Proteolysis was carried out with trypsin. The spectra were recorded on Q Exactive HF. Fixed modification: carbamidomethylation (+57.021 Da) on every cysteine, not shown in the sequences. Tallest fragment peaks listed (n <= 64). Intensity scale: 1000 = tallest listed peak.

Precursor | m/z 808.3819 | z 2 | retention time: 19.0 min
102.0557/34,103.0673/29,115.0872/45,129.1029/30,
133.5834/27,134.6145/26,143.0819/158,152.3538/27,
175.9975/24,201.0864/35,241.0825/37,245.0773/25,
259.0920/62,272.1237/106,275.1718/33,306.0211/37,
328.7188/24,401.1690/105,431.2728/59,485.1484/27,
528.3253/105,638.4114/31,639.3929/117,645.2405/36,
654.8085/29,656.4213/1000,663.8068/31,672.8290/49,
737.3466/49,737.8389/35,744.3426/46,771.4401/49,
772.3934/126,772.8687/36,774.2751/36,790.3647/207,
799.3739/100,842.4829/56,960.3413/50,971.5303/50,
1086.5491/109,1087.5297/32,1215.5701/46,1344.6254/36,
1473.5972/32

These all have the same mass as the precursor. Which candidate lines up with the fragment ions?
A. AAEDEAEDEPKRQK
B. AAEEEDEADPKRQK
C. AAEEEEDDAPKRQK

Candidate B. The counts of b and y ions that match are 10 for A, 17 for B and 14 for C.

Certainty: 99%
Identified fragments: y5 = 656.4213 | b2 = 143.0819 | y5-NH3 = 639.3929 | y9 = 1086.5491 | b3 = 272.1237 | b4 = 401.1690 | precursor-H2O++ = 799.3739 | int(EE) = 259.0920 | y3 = 431.2728 | y7 = 842.4829 | b9 = 960.3413 | y8 = 971.5303 | y11++ = 672.8290 | y12++ = 737.3466 | y6 = 771.4401 | a2 = 115.0872 | int(EE-H2O) = 241.0825 | b7 = 774.2751 | y13++ = 772.8687 | y11 = 1344.6254 | b6 = 645.2405 | int(AE) = 201.0864 | immonium E = 102.0557 | y2 = 275.1718 | y11-H2O++ = 663.8068 | y1-H2O = 129.1029 | int(ED) = 245.0773